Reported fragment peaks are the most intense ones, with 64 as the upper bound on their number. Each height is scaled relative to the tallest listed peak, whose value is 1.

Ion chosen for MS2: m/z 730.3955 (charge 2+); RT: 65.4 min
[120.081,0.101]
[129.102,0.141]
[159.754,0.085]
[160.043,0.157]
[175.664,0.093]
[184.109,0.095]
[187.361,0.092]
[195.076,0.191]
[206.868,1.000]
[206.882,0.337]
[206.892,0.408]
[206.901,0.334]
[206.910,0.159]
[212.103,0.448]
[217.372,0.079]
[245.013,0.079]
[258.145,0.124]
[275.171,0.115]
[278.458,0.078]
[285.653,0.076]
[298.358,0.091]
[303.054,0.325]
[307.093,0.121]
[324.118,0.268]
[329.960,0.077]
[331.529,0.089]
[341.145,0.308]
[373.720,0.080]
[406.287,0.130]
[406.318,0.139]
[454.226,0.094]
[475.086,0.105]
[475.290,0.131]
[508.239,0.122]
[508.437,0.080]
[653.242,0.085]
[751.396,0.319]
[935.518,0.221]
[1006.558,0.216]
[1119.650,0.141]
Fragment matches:
| m/z | ion |
|---|---|
| 275.171 | y2 |
| 475.290 | y4 |
| 751.396 | y6 |
| 935.518 | y8 |
| 1006.558 | y9 |
| 1119.650 | y10 |
| 212.103 | b2 |
| 341.145 | b3 |
| 454.226 | b4 |
| 129.102 | y1-H2O |
| 258.145 | y2-NH3 |
| 195.076 | b2-NH3 |
| 324.118 | b3-NH3 |
| 508.239 | b5-NH3 |
| 184.109 | a2 |
| 120.081 | imm. F |
Best candidate: NPELAAIFESIQK [50%] / NPELAALFESIQK [50%]
The sequence fits with Ile and with Leu.
Neutral mass: 1458.776 Da

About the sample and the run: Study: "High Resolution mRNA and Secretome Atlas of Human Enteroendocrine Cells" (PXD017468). This sample is of Homo sapiens origin. Experimental condition: material: organoid conditioned medium; treatment: forskolin; dose: 10 µM; time: 24 h secretion after 5 days differentiation; extract: 10 kDa filtrate, endogenous peptides. Digestion was done with trypsin. Setup: Q Exactive HF, HCD.